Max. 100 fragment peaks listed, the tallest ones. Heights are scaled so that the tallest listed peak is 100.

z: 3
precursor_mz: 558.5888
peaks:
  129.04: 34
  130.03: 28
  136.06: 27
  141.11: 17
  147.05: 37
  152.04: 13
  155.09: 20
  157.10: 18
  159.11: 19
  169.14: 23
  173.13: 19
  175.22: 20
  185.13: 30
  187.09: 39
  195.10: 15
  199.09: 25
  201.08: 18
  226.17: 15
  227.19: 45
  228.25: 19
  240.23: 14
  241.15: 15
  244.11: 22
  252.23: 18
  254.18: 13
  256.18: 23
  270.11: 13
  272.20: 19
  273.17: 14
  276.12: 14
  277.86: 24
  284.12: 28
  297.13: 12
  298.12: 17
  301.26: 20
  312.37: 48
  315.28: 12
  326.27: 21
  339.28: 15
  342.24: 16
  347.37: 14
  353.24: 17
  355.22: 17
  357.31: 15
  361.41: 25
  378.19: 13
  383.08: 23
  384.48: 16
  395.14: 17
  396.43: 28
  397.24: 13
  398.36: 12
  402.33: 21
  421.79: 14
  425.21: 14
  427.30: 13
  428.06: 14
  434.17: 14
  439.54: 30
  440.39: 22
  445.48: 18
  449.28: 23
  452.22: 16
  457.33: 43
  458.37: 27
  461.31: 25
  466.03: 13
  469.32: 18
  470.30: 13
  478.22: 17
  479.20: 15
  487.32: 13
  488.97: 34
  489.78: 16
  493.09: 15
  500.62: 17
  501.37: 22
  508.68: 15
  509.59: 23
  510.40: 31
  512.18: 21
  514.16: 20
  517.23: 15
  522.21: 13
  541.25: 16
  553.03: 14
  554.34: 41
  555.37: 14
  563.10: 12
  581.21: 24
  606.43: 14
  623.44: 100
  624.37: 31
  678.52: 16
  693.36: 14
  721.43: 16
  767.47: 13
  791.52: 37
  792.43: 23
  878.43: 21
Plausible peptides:
  EGEGPEVSPAPS(+79.97)PGRK 99%
Mods: phosphorylation on S12
Formula: C67H109N20O28P
Calculated mass: 1672.7458 Da
Matched intensity: 18%
Bonds covered: 6 of 15
Species: Mus musculus
Labelled peaks:
- y1-H2O+, 129.04
- y1+, 147.05
- b2+, 187.09
- y6-H3PO4++, 312.37
- y8++, 445.48
- y4+, 457.33
- y9++, 488.97
- y6-H3PO4+, 623.44
- y6+, 721.43

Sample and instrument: The origin of the sample is Mus musculus. Data were collected on Orbitrap Fusion Lumos. Fragment m/z values are accurate only to about 0.5.